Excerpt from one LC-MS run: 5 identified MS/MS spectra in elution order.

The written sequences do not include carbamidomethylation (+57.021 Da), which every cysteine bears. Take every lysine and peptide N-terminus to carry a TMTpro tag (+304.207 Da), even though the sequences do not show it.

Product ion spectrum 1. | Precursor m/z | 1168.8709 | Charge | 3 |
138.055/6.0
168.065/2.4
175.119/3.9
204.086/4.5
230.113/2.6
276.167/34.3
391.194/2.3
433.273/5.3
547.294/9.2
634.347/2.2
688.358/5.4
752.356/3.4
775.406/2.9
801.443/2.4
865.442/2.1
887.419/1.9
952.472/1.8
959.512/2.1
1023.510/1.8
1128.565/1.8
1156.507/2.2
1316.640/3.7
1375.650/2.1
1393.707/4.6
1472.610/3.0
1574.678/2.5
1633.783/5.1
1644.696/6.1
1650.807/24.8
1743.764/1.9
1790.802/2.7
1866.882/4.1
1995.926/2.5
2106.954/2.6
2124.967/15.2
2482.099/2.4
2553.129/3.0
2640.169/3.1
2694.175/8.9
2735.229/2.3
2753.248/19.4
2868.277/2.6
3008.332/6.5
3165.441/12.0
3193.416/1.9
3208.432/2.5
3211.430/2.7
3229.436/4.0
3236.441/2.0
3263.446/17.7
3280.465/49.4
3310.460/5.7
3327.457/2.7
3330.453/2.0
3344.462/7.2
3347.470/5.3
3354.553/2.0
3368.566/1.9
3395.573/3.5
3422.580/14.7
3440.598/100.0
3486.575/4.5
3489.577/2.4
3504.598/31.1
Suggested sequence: QGM[Oxidation]DLSANQDEETDQETFQLEIDRDTR (confidence 0.99)
From protein: Fascin (Fscn1, P85845); Species: Rattus norvegicus; Measured neutral mass: 3503.591 Da
Fragment ions: 276.167: y2 | 3504.598: precursor | 1650.807: y13 | 2753.248: y23 | 2124.967: y17 | 3165.441: b25-CH4SO | 547.294: y4 | 3008.332: y26-CH4SO | 688.358: y11-H2O^2 | 433.273: b1 | 1633.783: y13-NH3 | 1393.707: y11 | 1866.882: y15 | 3229.436: b25 | 175.119: y1 | 1316.640: b10-CH4SO | 752.356: b4 | 2640.169: y22 | 2553.129: y21 | 775.406: y6 | 1790.802: b14-CH4SO | 3211.430: b25-H2O | 2868.277: y24 | 2106.954: y17-H2O | 1995.926: y16 | 801.443: b5-CH4SO | 2482.099: y20 | 2735.229: y23-H2O | 391.194: y3 | 865.442: b5 | 959.512: b7-CH4SO | 887.419: y7-NH3 | 1023.510: b7 | 1128.565: y9-NH3 | 952.472: b6

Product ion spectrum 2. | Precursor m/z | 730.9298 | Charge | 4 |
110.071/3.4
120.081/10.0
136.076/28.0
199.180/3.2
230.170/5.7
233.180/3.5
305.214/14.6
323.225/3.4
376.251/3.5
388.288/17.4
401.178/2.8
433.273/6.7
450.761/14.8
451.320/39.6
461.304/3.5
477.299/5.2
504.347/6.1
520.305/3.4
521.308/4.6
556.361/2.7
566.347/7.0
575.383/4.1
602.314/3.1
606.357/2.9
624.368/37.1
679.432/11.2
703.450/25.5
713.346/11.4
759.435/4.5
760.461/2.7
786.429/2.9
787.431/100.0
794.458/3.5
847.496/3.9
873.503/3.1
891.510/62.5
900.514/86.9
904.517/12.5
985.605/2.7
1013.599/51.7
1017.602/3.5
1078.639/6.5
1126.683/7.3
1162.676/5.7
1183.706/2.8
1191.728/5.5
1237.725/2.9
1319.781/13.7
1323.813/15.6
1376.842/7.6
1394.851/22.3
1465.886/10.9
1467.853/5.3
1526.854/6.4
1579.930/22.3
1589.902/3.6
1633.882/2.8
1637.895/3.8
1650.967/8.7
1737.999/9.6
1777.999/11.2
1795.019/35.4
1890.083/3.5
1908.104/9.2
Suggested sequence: ATFYLLIGSANAAKPDLDK (confidence 0.99)
From protein: Mitochondrial import receptor subunit TOM70 (Tomm70, Q75Q39); Species: Rattus norvegicus; Measured neutral mass: 2919.690 Da
Fragment ions: 787.431: b4 | 900.514: b5 | 891.510: y5 | 1013.599: b6 | 451.320: y1 | 624.368: b3 | 1795.019: y12 | 136.076: imm(Y) | 1579.930: y9 | 1394.851: y7 | 1323.813: y6 | 305.214: intact tag | 679.432: y3 | 1777.999: y12-NH3 | 1465.886: y8 | 120.081: imm(F) | 1737.999: y11 | 1908.104: y13 | 1650.967: y10 | 1376.842: y7-H2O | 1126.683: b7 | 566.347: y2 | 1526.854: b12 | 504.347: int AK | 477.299: b2 | 759.435: a4 | 575.383: int AAK | 1890.083: y13-H2O | 794.458: y4 | 376.251: b1 | 873.503: y5-H2O | 606.357: b3-H2O | 1183.706: b8 | 985.605: a6

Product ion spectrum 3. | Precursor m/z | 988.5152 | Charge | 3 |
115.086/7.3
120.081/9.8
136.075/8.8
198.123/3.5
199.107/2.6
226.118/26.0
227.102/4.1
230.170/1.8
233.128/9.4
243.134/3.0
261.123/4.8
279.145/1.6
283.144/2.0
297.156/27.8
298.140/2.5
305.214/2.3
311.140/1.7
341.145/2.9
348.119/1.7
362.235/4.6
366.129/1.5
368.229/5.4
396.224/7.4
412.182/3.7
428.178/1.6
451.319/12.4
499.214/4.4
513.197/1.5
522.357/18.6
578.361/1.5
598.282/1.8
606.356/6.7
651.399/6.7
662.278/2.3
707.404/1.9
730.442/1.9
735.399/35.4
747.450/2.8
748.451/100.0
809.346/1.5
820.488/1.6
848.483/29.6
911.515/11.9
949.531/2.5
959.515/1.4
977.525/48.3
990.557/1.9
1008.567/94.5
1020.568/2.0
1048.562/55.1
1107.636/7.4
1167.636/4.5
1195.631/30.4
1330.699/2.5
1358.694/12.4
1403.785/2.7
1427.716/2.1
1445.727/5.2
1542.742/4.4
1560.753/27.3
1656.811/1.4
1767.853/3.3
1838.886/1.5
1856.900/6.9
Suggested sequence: GPFELEAFYSDPQAVPYPEAK (confidence 0.99)
From protein: Heat shock protein 105 kDa (Hsph1, Q66HA8); Species: Rattus norvegicus; Measured neutral mass: 2962.524 Da
Fragment ions: 748.451: y4 | 1008.567: y6 | 1048.562: b7 | 977.525: b6 | 735.399: b4 | 1195.631: b8 | 848.483: b5 | 297.156: int PQA | 1560.753: b11 | 226.118: int PQ | 522.357: y2 | 1358.694: b9 | 451.319: y1 | 911.515: y5 | 120.081: imm(F) | 233.128: int PY-CO | 136.075: imm(Y) | 396.224: int PQAV | 1107.636: y7 | 1856.900: b14 | 606.356: b3 | 651.399: y3 | 1445.727: b10 | 261.123: int PY | 362.235: b1 | 1167.636: a8 | 1542.742: b11-H2O | 227.102: int PE | 412.182: int DPQA | 198.123: int PQ-CO | 1767.853: b13-H2O | 243.134: int EL | 341.145: int DPQ | 1403.785: y10 | 199.107: int PE-CO | 298.140: int PEA | 949.531: a6 | 1330.699: a9 | 305.214: intact tag | 1427.716: b10-H2O | 283.144: int FY-CO | 1020.568: a7 | 730.442: y4-H2O | 990.557: y6-H2O | 707.404: a4 | 311.140: int FY | 348.119: int YSD-H2O | 820.488: a5 | 428.178: int SDPQ | 513.197: int FYSD | 578.361: a3 | 1838.886: b14-H2O | 366.129: int YSD | 959.515: b6-H2O

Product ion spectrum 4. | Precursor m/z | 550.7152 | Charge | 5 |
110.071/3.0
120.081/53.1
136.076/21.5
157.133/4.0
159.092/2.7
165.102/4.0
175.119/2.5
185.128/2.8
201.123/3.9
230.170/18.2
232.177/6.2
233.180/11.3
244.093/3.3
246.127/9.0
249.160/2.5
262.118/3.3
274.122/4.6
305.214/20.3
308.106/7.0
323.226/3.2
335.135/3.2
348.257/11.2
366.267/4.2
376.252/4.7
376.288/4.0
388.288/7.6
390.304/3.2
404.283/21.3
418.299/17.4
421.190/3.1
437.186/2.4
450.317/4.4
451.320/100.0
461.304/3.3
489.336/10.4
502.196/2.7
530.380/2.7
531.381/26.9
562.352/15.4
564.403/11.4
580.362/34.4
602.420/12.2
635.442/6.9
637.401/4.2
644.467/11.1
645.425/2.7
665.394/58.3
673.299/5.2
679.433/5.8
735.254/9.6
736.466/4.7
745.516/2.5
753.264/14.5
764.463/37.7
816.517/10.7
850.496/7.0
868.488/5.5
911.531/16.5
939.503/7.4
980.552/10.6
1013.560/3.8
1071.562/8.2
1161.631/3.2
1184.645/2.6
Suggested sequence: IIITGDEDVDQDQALALAIK (confidence 0.90)
From protein: Band 4.1-like protein 1 (Epb41l1, Q9WTP0); Species: Rattus norvegicus; Measured neutral mass: 2748.540 Da
Fragment ions: 451.320: y1 | 531.381: b2 | 305.214: intact tag | 418.299: b1 | 564.403: y2 | 644.467: b3 | 635.442: y3 | 1161.631: b8 | 390.304: a1 | 745.516: b4

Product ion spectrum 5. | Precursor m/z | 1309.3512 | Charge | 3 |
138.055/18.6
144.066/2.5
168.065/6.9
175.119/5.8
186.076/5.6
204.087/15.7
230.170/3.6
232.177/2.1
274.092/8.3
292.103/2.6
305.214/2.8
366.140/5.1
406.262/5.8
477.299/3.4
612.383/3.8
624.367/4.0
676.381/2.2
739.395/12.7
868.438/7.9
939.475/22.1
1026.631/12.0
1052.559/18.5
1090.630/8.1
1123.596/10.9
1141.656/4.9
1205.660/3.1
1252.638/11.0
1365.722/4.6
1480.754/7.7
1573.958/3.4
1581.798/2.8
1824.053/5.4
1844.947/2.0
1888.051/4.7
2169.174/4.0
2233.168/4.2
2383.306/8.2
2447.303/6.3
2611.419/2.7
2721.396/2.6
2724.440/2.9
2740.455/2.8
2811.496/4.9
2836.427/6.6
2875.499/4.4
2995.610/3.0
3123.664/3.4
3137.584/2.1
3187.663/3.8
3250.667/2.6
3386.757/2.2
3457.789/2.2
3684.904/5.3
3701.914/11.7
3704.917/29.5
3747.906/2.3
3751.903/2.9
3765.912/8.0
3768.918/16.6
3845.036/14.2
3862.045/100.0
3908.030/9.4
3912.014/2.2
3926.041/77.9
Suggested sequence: TAFDDAIAELDTLNEDSYKDSTLIM[Oxidation]QLLR (confidence 0.90)
From protein: 14-3-3 protein gamma (Ywhag, P61983); Species: Rattus norvegicus; Measured neutral mass: 3925.032 Da
Fragment ions: 3926.041: precursor | 739.395: b4 | 1026.631: y9-CH4SO | 1123.596: y16^2 | 1090.630: y9 | 2836.427: b20 | 406.262: b1 | 175.119: y1 | 1824.053: y13-CH4SO | 1141.656: y10-CH4SO | 1888.051: y13 | 624.367: b3 | 612.383: y5-CH4SO | 3187.663: y25 | 1573.958: y11-CH4SO | 477.299: b2 | 1205.660: y10 | 3751.903: b28 | 305.214: intact tag | 2721.396: b19 | 3250.667: b24 | 676.381: y5 | 3137.584: b23

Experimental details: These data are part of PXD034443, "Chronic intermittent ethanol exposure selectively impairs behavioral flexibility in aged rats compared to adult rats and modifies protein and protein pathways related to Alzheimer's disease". Taxon: Rattus norvegicus. Conditions of this sample: material: hippocampus; time: aged (70 weeks old at start); tmt mix: ethanol gavage and water gavage rats; fraction: 24. Proteins were subjected to digestion with trypsin. Instrument of acquisition: Q Exactive HF.